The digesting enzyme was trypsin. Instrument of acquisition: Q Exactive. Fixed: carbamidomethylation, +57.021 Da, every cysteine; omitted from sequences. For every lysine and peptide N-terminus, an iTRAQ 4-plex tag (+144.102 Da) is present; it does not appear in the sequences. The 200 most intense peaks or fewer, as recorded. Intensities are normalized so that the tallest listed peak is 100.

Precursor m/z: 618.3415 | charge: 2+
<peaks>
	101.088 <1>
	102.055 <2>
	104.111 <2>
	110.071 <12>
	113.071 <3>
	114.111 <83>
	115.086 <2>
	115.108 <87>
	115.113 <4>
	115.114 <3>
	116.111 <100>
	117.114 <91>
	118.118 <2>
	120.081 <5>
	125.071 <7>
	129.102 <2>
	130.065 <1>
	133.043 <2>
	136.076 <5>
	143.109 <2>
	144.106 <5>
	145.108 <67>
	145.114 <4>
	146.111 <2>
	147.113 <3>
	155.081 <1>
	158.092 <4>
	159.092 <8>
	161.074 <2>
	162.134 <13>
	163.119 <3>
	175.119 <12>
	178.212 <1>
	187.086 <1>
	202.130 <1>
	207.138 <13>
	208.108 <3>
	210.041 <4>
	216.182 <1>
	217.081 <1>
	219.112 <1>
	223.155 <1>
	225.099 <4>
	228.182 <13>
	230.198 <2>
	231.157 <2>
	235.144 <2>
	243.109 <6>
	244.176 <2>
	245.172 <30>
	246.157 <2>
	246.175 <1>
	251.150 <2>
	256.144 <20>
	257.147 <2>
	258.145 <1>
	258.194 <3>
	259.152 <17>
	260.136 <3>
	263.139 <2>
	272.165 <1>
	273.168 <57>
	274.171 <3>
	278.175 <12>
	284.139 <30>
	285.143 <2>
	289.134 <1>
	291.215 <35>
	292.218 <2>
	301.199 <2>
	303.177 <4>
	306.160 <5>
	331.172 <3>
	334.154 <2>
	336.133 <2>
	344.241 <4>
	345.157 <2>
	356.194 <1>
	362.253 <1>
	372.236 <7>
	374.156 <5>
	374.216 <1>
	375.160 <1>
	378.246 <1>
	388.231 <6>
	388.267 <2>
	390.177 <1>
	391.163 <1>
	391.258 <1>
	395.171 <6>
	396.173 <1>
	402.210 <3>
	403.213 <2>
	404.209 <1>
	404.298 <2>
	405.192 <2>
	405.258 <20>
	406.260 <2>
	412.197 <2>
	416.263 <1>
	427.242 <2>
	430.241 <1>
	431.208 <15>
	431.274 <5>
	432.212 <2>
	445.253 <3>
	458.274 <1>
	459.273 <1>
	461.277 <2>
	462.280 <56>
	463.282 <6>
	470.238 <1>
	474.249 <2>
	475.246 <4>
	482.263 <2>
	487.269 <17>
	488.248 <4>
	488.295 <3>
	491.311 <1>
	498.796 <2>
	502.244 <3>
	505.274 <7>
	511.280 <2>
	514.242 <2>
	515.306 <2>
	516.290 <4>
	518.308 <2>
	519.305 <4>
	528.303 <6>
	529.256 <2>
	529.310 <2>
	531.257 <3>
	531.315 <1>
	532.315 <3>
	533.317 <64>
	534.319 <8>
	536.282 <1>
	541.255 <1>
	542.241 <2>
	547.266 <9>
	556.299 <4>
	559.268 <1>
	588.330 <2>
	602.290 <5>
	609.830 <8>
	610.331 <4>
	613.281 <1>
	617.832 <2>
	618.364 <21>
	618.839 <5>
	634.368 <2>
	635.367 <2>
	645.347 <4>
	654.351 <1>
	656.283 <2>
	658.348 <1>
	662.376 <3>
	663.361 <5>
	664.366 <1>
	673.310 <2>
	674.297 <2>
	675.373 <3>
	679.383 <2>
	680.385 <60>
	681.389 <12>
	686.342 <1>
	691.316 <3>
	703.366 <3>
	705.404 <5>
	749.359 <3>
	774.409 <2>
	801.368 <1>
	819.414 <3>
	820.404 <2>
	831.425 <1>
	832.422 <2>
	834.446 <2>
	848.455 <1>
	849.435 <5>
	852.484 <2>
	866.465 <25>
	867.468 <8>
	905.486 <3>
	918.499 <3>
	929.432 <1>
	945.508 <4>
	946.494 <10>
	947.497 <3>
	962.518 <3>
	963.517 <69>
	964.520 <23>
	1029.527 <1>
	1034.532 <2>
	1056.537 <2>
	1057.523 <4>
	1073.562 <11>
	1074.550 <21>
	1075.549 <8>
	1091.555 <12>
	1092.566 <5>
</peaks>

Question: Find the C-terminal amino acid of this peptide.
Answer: K (lysine).

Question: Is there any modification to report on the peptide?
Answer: Modifications to report: none.

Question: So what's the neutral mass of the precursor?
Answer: A neutral mass of 1234.668 Da follows from (m/z − 1.00728) × 2.

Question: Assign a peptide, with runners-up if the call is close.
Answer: QPWFAGNK, probability 99%

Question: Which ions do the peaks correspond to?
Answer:
ion	m/z
reporter	116.111
reporter	117.114
reporter	115.108
reporter	114.111
y7	963.517
cleaved tag	145.108
y4	533.317
y5	680.385
b1	273.168
y3	462.280
y1	291.215
int. PW	284.139
a1	245.172
y6	866.465
y7 13C	964.520
y2	405.258
int. PW-CO	256.144
int. PWF	431.208
y5 13C	681.389
y7-NH3	946.494
parent-NH3^2+	609.830
W immonium	159.092
y4 13C	534.319
y6 13C	867.468
y2-NH3	388.231
y3 13C	463.282
int. AGN	243.109
a3	528.303
int. WF-CO	306.160
y5-NH3	663.361
F immonium	120.081
y6-NH3	849.435
b3	556.299
parent-NH3^2+ 13C	610.331
y4-NH3	516.290
reporter	115.113
y3-NH3	445.253
int. PWFA	502.244
reporter	115.114
y7-NH3 13C	947.497
b4	703.366
a4	675.373
b1 13C	274.171
int. PW 13C	285.143
int. PWFAGN	673.310
y4-H2O	515.306
y1 13C	292.218
int. PW-CO 13C	257.147
int. WF	334.154
y7^2+	482.263
a3 13C	529.310
reporter 13C	118.118
int. PWF 13C	432.212
int. WFA	405.192
y2 13C	406.260
b5	774.409
cleaved tag 13C	146.111
b4-NH3	686.342
int. PWFAG	559.268
a1 13C	246.175
y5-NH3 13C	664.366
int. FA	219.112
int. FAGN	390.177
b6	831.425

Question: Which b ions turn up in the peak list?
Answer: b1, b3, b4, b5 and b6.

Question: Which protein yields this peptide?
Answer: Glutathione S-transferase Mu 2 (Gstm2, P15626), residues 145 to 152; it is shared, with other genes numbering 1.